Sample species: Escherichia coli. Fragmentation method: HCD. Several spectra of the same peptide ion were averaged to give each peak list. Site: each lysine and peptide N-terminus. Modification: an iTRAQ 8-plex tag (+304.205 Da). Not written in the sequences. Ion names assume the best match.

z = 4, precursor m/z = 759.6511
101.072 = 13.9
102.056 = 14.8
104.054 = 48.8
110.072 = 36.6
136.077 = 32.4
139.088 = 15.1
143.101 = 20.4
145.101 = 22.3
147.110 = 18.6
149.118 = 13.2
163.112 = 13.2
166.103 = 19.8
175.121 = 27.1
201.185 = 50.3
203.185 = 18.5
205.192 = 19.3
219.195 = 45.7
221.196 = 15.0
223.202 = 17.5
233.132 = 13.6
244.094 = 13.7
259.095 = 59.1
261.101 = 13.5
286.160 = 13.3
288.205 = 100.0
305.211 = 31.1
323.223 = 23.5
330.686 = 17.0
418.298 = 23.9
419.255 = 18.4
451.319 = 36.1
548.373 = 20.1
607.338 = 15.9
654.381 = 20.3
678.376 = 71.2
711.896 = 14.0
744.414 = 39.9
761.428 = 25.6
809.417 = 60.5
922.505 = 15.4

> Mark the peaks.
175.121 (y1 +R); 288.205 (y2 +L); 744.414 (y6); 654.381 (y8²⁺ +MK); 711.896 (y9²⁺ +N(+0.98)); 761.428 (y10²⁺ +V); 419.255 (b1 +N); 607.338 (b3 +ST); 678.376 (b4 +A); 809.417 (b5 +M); 922.505 (b6 +L); 244.094 (internal NE); 102.056 (immonium E); 104.054 (immonium M); 305.211 (intact tag)

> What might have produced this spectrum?
- NSTAMLTTFNEVN(+0.98)MKPIMDLR	95%

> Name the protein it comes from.
Dihydrolipoyllysine-residue succinyltransferase component of 2-oxoglutarate dehydrogenase complex (sucB, P0AFG6), residues 197 to 217.

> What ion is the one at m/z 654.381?
The identity of the m/z 654.381 peak is y8²⁺: the last 8 residues (MKPIMDLR), charge 2+.

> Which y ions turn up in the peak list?
y1, y2, y6, y8, y9 and y10.

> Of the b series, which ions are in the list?
b1, b3, b4, b5 and b6.